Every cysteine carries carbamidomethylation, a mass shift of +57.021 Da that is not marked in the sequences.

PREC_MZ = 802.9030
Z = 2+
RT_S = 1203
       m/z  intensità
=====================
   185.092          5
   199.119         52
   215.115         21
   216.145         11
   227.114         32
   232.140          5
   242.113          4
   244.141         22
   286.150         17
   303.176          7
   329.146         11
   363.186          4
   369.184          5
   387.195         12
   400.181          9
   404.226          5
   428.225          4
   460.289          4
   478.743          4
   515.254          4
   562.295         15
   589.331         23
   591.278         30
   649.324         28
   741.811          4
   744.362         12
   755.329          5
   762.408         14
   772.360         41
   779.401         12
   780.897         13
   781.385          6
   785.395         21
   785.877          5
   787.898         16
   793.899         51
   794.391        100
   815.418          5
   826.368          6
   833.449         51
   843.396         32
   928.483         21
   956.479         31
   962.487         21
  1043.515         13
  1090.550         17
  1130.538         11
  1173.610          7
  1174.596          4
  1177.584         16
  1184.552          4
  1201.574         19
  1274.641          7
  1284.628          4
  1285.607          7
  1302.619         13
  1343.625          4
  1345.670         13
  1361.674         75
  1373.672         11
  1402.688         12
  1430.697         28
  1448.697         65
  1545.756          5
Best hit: RSPSSQEAISSATAGR (very high, 99%)
Modified residues: none | Precursor error: +0.0 ppm | Bond coverage: 14 of 15 | From protein: Cilia-and flagella-associated protein 96 (LMXM_09_0210, E9AMM0) | Position in protein: 222-237 | Taxon: Leishmania mexicana | Neutral mass: 1603.791 Da | Stretches of unproven order: P3-S4
Fragment annotation: 794.391: precursor-NH3^2+, 1361.674: y14, 1448.697: y15, 833.449: y9, 793.899: precursor-H2O^2+, 772.360: b7, 227.114: b2-NH3, 843.396: b8, 956.479: b9, 1430.697: b15, 649.324: y7, 244.141: b2, 215.115: y2-NH3, 928.483: a9, 962.487: y10, 1201.574: b12, 286.150: y3-NH3, 1090.550: y11, 1177.584: y12, 562.295: y6, 762.408: y8, 1043.515: b10, 1302.619: b13, 1345.670: a14, 387.195: y4-NH3, 1402.688: a15, 744.362: a7, 1373.672: b14, 329.146: internal-QEA, 1130.538: b11, 216.145: a2, 400.181: internal-PSSQ, 303.176: y3, 1274.641: a13, 1285.607: b13-NH3, 826.368: b8-NH3, 185.092: internal-SP, 404.226: y4, 232.140: y2, 755.329: b7-NH3, 1184.552: b12-NH3, 478.743: b9^2+, 515.254: b5, 428.225: b4, 1284.628: b13-H2O

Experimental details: Source species: Leishmania mexicana MHOM/GT/2001/U1103. Experimental condition: strain: MHOM/GT/2001/U1103 Cas9 T7; material: flagellar skeletons (axonemes) of promastigotes; genotype: parental (Cas9 T7); extract: detergent- and salt-insoluble flagellar skeleton fraction. Proteins were digested with trypsin. Fragmentation: HCD; instrument: Q Exactive.